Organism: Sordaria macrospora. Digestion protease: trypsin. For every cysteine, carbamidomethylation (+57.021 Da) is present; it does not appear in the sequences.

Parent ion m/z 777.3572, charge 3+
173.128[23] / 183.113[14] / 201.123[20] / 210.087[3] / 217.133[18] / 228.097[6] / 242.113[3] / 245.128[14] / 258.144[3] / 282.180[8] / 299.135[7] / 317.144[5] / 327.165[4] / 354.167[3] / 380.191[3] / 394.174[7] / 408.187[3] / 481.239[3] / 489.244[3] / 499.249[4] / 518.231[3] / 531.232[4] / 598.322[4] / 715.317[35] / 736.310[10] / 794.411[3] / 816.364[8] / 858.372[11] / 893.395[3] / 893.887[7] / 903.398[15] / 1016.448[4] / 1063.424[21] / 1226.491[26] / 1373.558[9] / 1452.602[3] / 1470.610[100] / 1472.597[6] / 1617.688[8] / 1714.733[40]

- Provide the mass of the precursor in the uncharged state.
  By the relation M = (m/z − 1.00728) × 3, M is 2329.050 Da.

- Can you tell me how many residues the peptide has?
  Number of residues: 21.

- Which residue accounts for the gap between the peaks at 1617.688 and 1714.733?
  Gap: 97.045 | Match: proline (P) | Residue mass: 97.053

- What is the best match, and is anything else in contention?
  VTVGSTAPFPFYCSTPSHCSK
Est. probability: 99%

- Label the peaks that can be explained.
  173.128: a2 | 183.113: b2-H2O | 201.123: b2 | 217.133: internal PF-CO | 245.128: internal PF | 258.144: internal TVG | 282.180: b3-H2O | 317.144: internal GSTA | 394.174: y3 | 531.232: y4 | 598.322: b7-H2O | 715.317: y6 | 816.364: y7 | 893.395: y15++ | 903.398: y8 | 1063.424: y9 | 1226.491: y10 | 1373.558: y11 | 1452.602: y12-H2O | 1470.610: y12 | 1617.688: y13 | 1714.733: y14

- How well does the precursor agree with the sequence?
  Calc. m/z 777.3575, error -0.4 ppm.

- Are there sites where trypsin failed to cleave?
  Count: 0.

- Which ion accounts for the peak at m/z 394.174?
  The peak at m/z 394.174 comes from y3, that is, the last 3 residues (CSK), charge 1+.